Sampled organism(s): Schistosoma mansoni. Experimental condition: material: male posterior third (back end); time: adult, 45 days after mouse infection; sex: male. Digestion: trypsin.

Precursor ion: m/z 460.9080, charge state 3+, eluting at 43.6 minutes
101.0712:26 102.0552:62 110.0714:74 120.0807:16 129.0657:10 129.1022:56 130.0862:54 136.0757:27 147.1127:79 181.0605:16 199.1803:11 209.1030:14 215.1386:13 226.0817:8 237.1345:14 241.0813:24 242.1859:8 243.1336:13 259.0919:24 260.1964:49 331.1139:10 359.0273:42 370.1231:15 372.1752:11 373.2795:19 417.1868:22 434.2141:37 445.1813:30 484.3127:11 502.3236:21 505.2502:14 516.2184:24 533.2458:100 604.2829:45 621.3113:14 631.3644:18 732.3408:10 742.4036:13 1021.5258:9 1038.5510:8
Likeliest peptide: ENVHAAQEELLK (0.99)
Molecular formula: C59H97N17O21; Calculated monoisotopic mass: 1379.7045 Da; Error: -1.7 ppm; Intensity explained: 73%; Backbone bonds with an ion: 6 of 11; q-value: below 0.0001; Order not fixed by the main ion series: E1-V3, H4-Q7
Interpreted peaks:
101.0712  immonium Q
102.0552  a1+
110.0714  immonium H
129.1022  y1-H2O+
130.0862  y1-NH3+
147.1127  y1+
209.1030  int(HA)
215.1386  int(EL-CO)
226.0817  b2-H2O+
237.1345  int(VH)
241.0813  int(EE-H2O)
242.1859  y2-H2O+
243.1336  int(EL)
259.0919  int(EE)
260.1964  y2+
372.1752  int(EEL)
373.2795  y3+
484.3127  y4-H2O+
502.3236  y4+
533.2458  b5-H2O+
604.2829  b6-H2O+
631.3644  y5+
732.3408  b7-H2O+
742.4036  y6-NH3+
1021.5258  y9-NH3+
1038.5510  y9+